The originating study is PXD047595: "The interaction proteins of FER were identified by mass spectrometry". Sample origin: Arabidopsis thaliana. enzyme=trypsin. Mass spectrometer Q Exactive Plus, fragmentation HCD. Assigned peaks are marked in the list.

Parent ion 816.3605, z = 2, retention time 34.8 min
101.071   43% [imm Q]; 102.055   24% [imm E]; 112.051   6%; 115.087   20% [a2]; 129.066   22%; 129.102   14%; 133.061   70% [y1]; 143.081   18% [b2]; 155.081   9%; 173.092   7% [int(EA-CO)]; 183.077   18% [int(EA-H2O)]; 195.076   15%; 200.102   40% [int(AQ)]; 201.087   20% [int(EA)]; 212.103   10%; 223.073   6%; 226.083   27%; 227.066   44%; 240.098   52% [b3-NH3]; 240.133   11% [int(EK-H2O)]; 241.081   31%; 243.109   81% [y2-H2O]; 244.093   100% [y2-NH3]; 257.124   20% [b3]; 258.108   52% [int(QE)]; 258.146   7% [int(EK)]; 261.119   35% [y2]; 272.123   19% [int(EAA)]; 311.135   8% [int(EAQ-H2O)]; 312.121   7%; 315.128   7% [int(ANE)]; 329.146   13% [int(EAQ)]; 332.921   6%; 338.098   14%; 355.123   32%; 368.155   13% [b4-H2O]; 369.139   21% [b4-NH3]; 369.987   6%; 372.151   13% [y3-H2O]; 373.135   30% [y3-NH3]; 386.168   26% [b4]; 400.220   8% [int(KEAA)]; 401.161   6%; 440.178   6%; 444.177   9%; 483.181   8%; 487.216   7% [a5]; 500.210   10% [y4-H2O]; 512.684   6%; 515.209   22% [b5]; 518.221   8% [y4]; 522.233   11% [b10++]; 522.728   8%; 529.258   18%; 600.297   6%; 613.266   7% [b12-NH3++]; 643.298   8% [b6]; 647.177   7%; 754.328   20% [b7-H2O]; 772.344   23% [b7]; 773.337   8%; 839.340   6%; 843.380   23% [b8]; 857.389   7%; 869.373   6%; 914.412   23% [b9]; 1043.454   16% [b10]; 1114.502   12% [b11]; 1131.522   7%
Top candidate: AANEEKEAAEAQEQN
Confidence: 99%
Modified residues: none
Monoisotopic mass: 1630.7071 Da
Explained intensity: 73%
Cleavages seen: 12 of 14
Protein match: Alba DNA/RNA-binding protein (IRP5, Q9LP53)
Location: 116-130
Taxon: Arabidopsis thaliana
Termini: one end was not made by the enzyme